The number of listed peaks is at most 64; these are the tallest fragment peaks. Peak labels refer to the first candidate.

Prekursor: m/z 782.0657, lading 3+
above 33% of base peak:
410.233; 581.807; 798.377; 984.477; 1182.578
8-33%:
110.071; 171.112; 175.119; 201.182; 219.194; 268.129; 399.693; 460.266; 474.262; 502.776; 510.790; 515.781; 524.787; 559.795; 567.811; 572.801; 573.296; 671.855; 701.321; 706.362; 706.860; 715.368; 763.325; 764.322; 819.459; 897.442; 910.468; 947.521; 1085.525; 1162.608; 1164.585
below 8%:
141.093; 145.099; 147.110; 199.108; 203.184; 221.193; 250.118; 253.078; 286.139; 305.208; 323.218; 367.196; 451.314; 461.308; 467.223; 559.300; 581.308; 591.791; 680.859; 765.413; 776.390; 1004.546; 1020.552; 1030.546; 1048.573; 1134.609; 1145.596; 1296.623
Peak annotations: 171.112 = internal PT-CO, 175.119 = y1, 199.108 = internal PT, 268.129 = internal PTS-H2O, 286.139 = internal PTS, 399.693 = y6²⁺, 410.233 = b5²⁺, 461.308 = b1, 467.223 = y3, 474.262 = b6²⁺, 515.781 = b7-H2O²⁺, 524.787 = b7²⁺, 572.801 = b8-H2O²⁺, 573.296 = b8-NH3²⁺, 581.807 = b8²⁺, 591.791 = y10²⁺, 671.855 = b10-H2O²⁺, 680.859 = b10²⁺, 701.321 = y5, 715.368 = b11-H2O²⁺, 776.390 = p-NH3³⁺, 798.377 = y6, 819.459 = b5, 897.442 = y7, 947.521 = b6, 984.477 = y8, 1030.546 = b7-H2O, 1048.573 = b7, 1085.525 = y9, 1134.609 = a8, 1162.608 = b8, 1182.578 = y10, 1296.623 = y11
Rank 1: [+304.2054]-RVSGDQTNPTSVPSFYER (99%)
PTMs: an iTRAQ 8-plex tag on the N-terminus
Elemental formula: C94[13C]7H158N29[15N]O34
Matched intensity: 74%
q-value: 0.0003
Order not shown by the fragments: V2-D5, S14-F15, Y16-E17

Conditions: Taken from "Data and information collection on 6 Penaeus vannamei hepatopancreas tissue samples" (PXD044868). The origin of the sample is Penaeus vannamei. Experimental condition: material: hepatopancreas; treatment: white spot syndrome virus infection; time: 12 h post infection. Proteins were digested with trypsin. Instrument used: Q Exactive HF.